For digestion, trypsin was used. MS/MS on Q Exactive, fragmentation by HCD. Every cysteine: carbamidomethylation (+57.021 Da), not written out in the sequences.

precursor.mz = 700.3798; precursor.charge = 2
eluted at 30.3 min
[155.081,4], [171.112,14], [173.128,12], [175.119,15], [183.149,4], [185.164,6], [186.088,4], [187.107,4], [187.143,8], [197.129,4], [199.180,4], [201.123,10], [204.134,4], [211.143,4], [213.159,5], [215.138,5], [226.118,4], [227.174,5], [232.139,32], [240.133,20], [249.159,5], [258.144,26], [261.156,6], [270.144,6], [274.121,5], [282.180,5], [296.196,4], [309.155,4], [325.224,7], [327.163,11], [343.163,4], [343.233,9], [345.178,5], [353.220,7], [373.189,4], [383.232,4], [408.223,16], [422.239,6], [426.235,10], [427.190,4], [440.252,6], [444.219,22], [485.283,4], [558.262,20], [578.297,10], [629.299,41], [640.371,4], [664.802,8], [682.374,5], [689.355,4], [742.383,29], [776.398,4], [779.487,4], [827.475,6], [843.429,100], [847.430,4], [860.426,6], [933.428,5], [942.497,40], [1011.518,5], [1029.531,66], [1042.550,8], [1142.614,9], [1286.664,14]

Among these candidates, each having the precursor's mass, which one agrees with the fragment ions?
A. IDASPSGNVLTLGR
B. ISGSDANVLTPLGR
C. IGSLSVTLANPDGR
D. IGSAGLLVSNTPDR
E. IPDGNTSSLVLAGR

Candidate C, IGSLSVTLANPDGR. Matched b and y ions stand at 3 for A, 7 for B, 13 for C, 5 for D and 4 for E.

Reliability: firm
Identified fragments:
y8 843.429
y10 1029.531
y6 629.299
y9 942.497
y2 232.139
y7 742.383
b3 258.144
y4 444.219
y5 558.262
b3-H2O 240.133
y1 175.119
b2 171.112
y13 1286.664
SL-CO internal 173.128
SL internal 201.123
y11 1142.614
TL-CO internal 187.143
b4-H2O 353.220
b5-H2O 440.252
TL internal 215.138
y10-H2O 1011.518
GSLS internal 345.178
b7-H2O 640.371
TL-H2O internal 197.129
SV internal 187.107
AN internal 186.088
y4-NH3 427.190